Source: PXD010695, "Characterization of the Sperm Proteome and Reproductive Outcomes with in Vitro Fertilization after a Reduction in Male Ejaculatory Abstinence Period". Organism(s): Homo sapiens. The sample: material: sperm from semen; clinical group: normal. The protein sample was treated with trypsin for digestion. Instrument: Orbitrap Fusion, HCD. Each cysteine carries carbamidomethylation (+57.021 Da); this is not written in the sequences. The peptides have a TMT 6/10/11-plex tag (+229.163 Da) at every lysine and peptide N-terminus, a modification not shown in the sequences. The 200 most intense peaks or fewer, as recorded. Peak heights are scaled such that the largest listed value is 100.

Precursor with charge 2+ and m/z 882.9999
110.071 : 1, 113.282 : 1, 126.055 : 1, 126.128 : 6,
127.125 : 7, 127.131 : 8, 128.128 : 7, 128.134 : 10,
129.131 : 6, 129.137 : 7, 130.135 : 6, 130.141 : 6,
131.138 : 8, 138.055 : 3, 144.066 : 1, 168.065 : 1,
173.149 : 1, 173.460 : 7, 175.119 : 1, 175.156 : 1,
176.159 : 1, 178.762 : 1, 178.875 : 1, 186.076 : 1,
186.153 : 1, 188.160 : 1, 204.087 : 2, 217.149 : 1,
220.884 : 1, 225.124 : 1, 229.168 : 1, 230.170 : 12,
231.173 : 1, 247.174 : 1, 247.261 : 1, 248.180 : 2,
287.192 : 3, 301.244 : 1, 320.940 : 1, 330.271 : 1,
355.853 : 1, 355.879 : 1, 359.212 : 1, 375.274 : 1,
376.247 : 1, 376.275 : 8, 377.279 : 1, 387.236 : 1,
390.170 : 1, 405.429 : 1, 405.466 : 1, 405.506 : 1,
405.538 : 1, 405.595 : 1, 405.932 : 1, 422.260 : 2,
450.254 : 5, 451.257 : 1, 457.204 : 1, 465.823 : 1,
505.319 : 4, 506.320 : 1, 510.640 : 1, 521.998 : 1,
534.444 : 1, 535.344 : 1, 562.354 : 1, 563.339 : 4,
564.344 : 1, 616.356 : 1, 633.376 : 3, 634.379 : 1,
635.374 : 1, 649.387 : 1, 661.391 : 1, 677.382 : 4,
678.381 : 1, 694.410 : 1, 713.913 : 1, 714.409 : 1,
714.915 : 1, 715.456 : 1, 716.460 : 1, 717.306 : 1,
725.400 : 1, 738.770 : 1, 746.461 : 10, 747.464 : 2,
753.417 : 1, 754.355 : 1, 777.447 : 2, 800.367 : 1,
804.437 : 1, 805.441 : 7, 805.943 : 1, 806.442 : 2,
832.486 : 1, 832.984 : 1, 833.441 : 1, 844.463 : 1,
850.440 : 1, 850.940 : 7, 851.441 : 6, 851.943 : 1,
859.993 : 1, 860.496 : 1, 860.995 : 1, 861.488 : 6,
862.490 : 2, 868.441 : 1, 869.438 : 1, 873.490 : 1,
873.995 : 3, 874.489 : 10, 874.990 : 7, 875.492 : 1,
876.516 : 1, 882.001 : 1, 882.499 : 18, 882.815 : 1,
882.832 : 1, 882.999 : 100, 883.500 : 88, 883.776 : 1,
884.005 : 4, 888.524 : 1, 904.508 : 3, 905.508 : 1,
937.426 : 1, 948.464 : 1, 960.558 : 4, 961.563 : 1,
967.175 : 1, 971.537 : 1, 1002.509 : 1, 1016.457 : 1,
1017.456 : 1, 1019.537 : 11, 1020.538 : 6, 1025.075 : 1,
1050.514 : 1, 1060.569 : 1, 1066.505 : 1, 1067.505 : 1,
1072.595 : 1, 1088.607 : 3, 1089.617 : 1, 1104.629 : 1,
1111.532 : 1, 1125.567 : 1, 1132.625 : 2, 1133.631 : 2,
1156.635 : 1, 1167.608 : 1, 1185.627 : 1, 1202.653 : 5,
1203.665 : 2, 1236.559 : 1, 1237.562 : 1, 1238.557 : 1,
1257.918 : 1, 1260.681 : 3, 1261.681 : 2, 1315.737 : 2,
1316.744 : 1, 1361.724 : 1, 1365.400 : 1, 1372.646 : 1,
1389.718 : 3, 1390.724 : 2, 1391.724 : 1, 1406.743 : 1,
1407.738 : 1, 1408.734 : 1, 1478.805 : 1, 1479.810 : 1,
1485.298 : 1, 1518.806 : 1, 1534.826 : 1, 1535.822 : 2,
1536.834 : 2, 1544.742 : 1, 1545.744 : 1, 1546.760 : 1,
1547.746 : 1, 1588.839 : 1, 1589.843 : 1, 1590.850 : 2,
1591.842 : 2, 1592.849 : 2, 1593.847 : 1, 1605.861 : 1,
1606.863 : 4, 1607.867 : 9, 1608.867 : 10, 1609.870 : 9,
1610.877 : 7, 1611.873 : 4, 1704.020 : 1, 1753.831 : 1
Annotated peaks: 376.28 -> y1, 505.32 -> y2, 633.38 -> y3, 746.46 -> y4, 861.49 -> y5, 960.56 -> y6, 1088.61 -> y7, 1202.65 -> y8, 1315.74 -> y9, 1478.81 -> y10, 287.19 -> b1, 450.25 -> b2, 563.34 -> b3, 677.38 -> b4, 805.44 -> b5, 904.51 -> b6, 1019.54 -> b7, 1132.63 -> b8, 1260.68 -> b9, 1389.72 -> b10, 616.36 -> y3-NH3, 844.46 -> y5-NH3, 1185.63 -> y8-NH3, 1002.51 -> b7-NH3, 422.26 -> a2, 535.34 -> a3, 649.39 -> a4, 777.45 -> a5, 876.52 -> a6, 1104.63 -> a8, 1361.72 -> a10, 874.00 -> precursor-H2O(2+), 874.49 -> precursor-NH3(2+), 883.00 -> precursor(2+), 457.20 -> NQVD internal, 230.17 -> tag ion, 126.13 -> tag reporter, 127.13 -> tag reporter, 127.13 -> tag reporter, 128.13 -> tag reporter, 128.13 -> tag reporter, 129.13 -> tag reporter, 129.14 -> tag reporter, 130.14 -> tag reporter, 130.14 -> tag reporter, 131.14 -> tag reporter, 231.17 -> tag ion M+1, 377.28 -> y1 M+1, 451.26 -> b2 M+1, 506.32 -> y2 M+1, 564.34 -> b3 M+1, 634.38 -> y3 M+1, 678.38 -> b4 M+1, 747.46 -> y4 M+1, 806.44 -> b5 M+1, 862.49 -> y5 M+1, 874.99 -> precursor-NH3(2+) M+1, 875.49 -> precursor-NH3(2+) M+2, 883.50 -> precursor(2+) M+1, 884.01 -> precursor(2+) M+2, 905.51 -> b6 M+1, 961.56 -> y6 M+1, 1020.54 -> b7 M+1, 1089.62 -> y7 M+1, 1133.63 -> b8 M+1, 1203.67 -> y8 M+1, 1261.68 -> b9 M+1, 1316.74 -> y9 M+1, 1390.72 -> b10 M+1, 1391.72 -> b10 M+2, 1479.81 -> y10 M+1
Ranked matches:
1. GYLNQVDLQEK (99%)
PTMs: only the fixed ones
Monoisotopic mass: 1763.9823 Da
Mass error: +1.6 ppm
Matched intensity: 72%
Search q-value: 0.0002
Source protein: Tetratricopeptide repeat protein 12 (TTC12, Q9H892)
Species: Homo sapiens
Neutral mass: 1763.985 Da